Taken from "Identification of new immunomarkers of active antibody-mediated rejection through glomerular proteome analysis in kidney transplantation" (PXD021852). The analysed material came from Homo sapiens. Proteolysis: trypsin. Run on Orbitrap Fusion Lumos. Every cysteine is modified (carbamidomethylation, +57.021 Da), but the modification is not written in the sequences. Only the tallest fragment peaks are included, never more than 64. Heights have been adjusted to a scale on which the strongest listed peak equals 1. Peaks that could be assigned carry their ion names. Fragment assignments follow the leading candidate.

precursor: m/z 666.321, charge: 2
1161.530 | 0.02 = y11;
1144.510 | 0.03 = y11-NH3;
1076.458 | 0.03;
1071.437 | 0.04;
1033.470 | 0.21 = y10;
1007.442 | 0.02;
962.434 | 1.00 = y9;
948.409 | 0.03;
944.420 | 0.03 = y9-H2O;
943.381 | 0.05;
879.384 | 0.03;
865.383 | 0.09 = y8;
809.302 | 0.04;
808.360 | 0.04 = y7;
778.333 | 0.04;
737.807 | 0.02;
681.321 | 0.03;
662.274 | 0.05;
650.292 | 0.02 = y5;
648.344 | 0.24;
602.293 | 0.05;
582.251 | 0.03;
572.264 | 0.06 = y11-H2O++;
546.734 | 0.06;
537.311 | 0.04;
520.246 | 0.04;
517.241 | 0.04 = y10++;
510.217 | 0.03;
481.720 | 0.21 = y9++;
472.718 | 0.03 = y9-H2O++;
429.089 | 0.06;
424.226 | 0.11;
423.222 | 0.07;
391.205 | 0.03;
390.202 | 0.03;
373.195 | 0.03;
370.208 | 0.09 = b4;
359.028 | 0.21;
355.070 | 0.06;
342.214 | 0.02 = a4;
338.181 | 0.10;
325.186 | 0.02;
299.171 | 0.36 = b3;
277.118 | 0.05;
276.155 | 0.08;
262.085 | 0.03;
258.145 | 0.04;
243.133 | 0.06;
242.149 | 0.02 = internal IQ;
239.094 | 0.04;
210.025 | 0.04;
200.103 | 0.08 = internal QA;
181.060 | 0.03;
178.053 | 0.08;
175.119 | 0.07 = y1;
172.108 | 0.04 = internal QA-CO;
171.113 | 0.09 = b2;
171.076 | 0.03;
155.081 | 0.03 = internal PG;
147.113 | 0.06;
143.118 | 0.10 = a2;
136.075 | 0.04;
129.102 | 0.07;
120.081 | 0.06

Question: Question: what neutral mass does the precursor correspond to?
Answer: It is 1330.627 Da, since (m/z − 1.00728) × 2 gives that value.

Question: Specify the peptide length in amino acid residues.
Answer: Number of residues: 13.

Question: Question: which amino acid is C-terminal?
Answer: Arginine [R].

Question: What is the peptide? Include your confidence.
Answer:
  GIQAPGGTSQMER (firm)

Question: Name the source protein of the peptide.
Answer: Synaptopodin (SYNPO, Q8N3V7), residues 488 to 500.

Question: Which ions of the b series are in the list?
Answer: b2, b3 and b4.

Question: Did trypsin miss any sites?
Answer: No, none.

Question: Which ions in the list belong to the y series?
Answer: y1, y5, y7, y8, y9, y10 and y11.